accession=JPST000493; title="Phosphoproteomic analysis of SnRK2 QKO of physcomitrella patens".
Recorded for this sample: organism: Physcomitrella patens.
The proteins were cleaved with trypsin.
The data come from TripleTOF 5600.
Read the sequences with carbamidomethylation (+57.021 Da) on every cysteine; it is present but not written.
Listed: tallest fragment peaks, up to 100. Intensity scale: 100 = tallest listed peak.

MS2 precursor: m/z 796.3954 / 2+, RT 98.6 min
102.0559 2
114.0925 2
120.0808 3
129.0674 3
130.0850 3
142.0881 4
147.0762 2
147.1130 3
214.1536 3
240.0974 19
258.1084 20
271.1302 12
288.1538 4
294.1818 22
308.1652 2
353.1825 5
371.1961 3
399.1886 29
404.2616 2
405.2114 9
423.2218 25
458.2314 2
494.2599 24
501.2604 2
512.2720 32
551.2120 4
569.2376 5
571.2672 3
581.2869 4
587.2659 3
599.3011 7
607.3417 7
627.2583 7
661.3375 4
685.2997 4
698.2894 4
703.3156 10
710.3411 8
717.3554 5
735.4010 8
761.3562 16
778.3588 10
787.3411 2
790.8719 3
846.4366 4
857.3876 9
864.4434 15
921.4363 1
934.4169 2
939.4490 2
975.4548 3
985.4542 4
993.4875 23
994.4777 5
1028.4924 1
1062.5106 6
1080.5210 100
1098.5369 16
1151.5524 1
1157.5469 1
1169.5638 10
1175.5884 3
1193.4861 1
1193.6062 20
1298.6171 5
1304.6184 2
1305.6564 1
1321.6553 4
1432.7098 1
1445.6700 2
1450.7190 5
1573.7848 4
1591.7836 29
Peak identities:
m/z 102.06: immonium E
m/z 114.09: a1
m/z 120.08: immonium F
m/z 130.09: y1-NH3
m/z 142.09: b1
m/z 147.11: y1
m/z 240.10: internal-EQ-H2O
m/z 258.11: internal-EQ
m/z 271.13: b2
m/z 294.18: y2
m/z 371.20: a3
m/z 399.19: b3
m/z 405.21: y3-H2O
m/z 423.22: y3
m/z 494.26: y4
m/z 512.27: b4
m/z 581.29: b5-H2O
m/z 599.30: b5
m/z 607.34: y5
m/z 661.34: y11++
m/z 710.34: b6-H2O
m/z 717.36: y12-NH3++
m/z 735.40: y6
m/z 846.44: y7-H2O
m/z 857.39: b7
m/z 864.44: y7
m/z 985.45: b8
m/z 993.49: y8
m/z 1062.51: y9-H2O
m/z 1080.52: y9
m/z 1098.54: b9
m/z 1151.55: b10-H2O
m/z 1169.56: b10
m/z 1175.59: y10-H2O
m/z 1193.61: y10
m/z 1298.62: b11
m/z 1304.62: y11-NH3
m/z 1321.66: y11
m/z 1432.71: y12-H2O
m/z 1445.67: b12
m/z 1450.72: y12
m/z 1591.78: p
Best candidate: [Acetyl]-VEQLSEEQIAEFK
ID confidence: 99%
Alternatives: none
PTMs: acetylation on the N-terminus
Monoisotopic mass: 1590.7777 Da
Precursor error: -0.9 ppm
Cleavages seen: 12 of 12
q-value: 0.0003
Neutral mass: 1590.776 Da